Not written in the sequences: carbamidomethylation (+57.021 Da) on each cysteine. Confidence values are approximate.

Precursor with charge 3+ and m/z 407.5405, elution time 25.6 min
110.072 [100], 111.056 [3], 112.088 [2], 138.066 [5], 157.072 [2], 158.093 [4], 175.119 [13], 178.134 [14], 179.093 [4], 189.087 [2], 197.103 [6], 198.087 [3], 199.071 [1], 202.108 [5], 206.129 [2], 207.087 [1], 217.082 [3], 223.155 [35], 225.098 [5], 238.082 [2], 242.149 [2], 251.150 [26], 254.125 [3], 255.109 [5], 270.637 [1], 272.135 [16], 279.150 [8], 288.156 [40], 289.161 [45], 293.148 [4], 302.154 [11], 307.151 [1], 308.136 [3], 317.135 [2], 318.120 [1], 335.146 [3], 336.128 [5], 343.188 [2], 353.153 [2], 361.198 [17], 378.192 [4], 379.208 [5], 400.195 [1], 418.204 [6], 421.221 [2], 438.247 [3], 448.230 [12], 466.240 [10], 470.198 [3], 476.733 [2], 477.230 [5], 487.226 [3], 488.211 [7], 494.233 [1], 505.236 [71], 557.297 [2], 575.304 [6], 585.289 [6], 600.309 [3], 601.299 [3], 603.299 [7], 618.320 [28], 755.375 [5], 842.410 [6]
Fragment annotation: 175.119 y1, 289.161 y2, 418.204 y3, 505.236 y4, 618.320 y5, 755.375 y6, 378.192 y6²⁺, 842.410 y7, 251.150 b2, 379.208 b3, 466.240 b4, 603.299 b5, 302.154 b5²⁺, 158.093 y1-NH3, 272.135 y2-NH3, 400.195 y3-H2O, 487.226 y4-H2O, 488.211 y4-NH3, 600.309 y5-H2O, 601.299 y5-NH3, 476.733 y8-H2O²⁺, 477.230 y8-NH3²⁺, 361.198 b3-H2O, 448.230 b4-H2O, 585.289 b5-H2O, 293.148 b5-H2O²⁺, 223.155 a2, 438.247 a4, 575.304 a5, 189.087 internal-SE-CO, 197.103 internal-SH-CO, 199.071 internal-SE-H2O, 207.087 internal-SH-H2O, 217.082 internal-SE, 225.098 internal-SH, 242.149 internal-IQ, 335.146 internal-QSH-H2O, 353.153 internal-QSH, 110.072 imm H, 112.088 imm R-NH3
Ranking:
#1 HIQSHISENR (prob. 99%)
Modifications: none
Elemental formula: C50H81N19O17
Monoisotopic mass: 1219.6058 Da
Precursor mass error: -5.0 ppm
Share of listed intensity explained: 80%
Bond coverage: 8 of 9

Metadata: The sample under study is from Homo sapiens. Spectra were acquired by HCD fragmentation.